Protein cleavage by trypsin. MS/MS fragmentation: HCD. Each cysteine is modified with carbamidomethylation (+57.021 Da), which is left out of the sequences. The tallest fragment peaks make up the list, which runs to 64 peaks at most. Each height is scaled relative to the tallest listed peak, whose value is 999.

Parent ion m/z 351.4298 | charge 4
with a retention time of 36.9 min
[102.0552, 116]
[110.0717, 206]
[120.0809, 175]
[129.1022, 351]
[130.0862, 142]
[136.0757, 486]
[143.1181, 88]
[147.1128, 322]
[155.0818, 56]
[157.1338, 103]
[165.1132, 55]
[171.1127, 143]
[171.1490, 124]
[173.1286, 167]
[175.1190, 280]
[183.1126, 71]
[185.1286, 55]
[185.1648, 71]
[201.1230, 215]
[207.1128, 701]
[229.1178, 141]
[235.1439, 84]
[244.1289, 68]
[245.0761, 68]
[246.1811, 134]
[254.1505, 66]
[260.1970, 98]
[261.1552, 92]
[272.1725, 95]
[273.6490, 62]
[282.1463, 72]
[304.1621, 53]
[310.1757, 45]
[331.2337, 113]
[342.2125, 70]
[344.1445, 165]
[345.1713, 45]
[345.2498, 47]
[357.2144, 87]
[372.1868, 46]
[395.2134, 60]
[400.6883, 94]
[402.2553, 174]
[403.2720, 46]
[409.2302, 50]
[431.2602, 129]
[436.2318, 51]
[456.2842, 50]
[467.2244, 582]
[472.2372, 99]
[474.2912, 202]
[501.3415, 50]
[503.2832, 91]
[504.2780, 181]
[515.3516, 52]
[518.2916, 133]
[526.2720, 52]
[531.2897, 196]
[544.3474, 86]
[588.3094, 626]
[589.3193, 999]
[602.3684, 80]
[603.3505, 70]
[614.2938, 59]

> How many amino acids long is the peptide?
11 residues.

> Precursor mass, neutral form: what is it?
By the relation M = (m/z − 1.00728) × 4, M is 1401.690 Da.

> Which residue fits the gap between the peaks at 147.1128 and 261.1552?
The difference is 114.0424, which corresponds to asparagine (N), residue mass 114.0429.

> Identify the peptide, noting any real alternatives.
1) KDIDIEYHQNK, 0.99

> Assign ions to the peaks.
102.0552 [immonium E]; 110.0717 [immonium H]; 129.1022 [y1-H2O]; 130.0862 [y1-NH3]; 136.0757 [immonium Y]; 147.1128 [y1]; 244.1289 [b2]; 261.1552 [y2]; 345.1713 [y5(2+)]; 357.2144 [b3]; 372.1868 [y3-NH3]; 400.6883 [y6-H2O(2+)]; 472.2372 [b4]; 526.2720 [y4]

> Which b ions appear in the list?
b2, b3 and b4.

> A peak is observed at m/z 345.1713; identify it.
m/z 345.1713 is due to y5(2+), that is, the last 5 residues (YHQNK), charge 2+.